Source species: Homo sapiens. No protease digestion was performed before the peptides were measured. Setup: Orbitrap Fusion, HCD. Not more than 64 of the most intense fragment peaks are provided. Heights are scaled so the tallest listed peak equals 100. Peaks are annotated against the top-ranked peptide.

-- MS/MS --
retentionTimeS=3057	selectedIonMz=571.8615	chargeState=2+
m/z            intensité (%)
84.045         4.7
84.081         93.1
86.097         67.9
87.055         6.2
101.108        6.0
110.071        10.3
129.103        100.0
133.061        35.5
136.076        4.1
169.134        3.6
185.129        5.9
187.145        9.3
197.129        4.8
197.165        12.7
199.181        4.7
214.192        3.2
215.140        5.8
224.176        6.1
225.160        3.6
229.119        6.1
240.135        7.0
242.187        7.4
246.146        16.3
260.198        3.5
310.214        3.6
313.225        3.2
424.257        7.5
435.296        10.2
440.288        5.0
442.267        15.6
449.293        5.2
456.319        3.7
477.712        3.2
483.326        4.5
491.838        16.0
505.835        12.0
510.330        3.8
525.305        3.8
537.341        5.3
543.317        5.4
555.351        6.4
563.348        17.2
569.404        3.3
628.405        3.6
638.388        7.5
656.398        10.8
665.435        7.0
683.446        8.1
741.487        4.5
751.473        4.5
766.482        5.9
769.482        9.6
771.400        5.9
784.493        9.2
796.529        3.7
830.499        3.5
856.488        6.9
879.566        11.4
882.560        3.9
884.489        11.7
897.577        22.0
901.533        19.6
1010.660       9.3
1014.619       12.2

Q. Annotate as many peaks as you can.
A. [(133.061, "y1"), (246.146, "y2"), (830.499, "y7"), (901.533, "y8"), (1014.619, "y9"), (242.187, "b2"), (313.225, "b3"), (442.267, "b4"), (683.446, "b6"), (784.493, "b7"), (897.577, "b8"), (449.293, "b8^2"), (1010.660, "b9"), (505.835, "b9^2"), (229.119, "y2-NH3"), (555.351, "y5-H2O"), (224.176, "b2-H2O"), (225.160, "b2-NH3"), (424.257, "b4-H2O"), (665.435, "b6-H2O"), (766.482, "b7-H2O"), (879.566, "b8-H2O"), (440.288, "b8-H2O^2"), (101.108, "a1"), (214.192, "a2"), (563.348, "prec-NH3^2"), (185.129, "internal LA"), (187.145, "internal LT-CO"), (197.129, "internal LT-H2O"), (215.140, "internal LT"), (456.319, "internal KLTI"), (84.045, "immonium E-H2O"), (84.081, "immonium K-NH3"), (86.097, "immonium L/I"), (87.055, "immonium N")]

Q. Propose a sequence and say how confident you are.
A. KLAEKLTILN, confident